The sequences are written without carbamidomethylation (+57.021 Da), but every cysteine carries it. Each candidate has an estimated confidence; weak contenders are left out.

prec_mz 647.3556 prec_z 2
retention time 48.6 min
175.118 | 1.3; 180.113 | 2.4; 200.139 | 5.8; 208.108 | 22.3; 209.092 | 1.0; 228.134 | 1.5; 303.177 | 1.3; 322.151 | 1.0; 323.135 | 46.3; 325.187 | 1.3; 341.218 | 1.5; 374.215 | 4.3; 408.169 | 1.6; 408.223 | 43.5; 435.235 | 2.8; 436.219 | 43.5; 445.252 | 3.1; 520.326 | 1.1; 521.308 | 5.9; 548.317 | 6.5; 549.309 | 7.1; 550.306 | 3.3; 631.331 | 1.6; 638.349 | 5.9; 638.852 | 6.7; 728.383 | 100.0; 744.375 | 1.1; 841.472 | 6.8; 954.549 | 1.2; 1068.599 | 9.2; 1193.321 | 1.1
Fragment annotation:
175.118 y(1)
303.177 y(3)
374.215 y(4)
445.252 y(5)
631.331 y(6)
728.383 y(7)
841.472 y(8)
954.549 y(9)
1068.599 y(10)
208.108 b(2)-H2O
209.092 b(2)-NH3
322.151 b(3)-H2O
323.135 b(3)-NH3
435.235 b(4)-H2O
436.219 b(4)-NH3
548.317 b(5)-H2O
549.309 b(5)-NH3
638.349 precursor-H2O++
638.852 precursor-NH3++
200.139 int. NL-CO
228.134 int. NL
325.187 int. PNL
341.218 int. NLI
Putative peptide: QPNLIPWAAAGR, probability 0.99
Molecular formula: C59H92N18O15 | Mass error: -1.8 ppm | From protein: Transferrin receptor protein 2 (TFR2, Q9UP52) | Organism: Homo sapiens | Precursor neutral mass: 1292.697 Da

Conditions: The origin of the sample is Homo sapiens. Proteins were subjected to digestion with trypsin. Fragmentation used: HCD.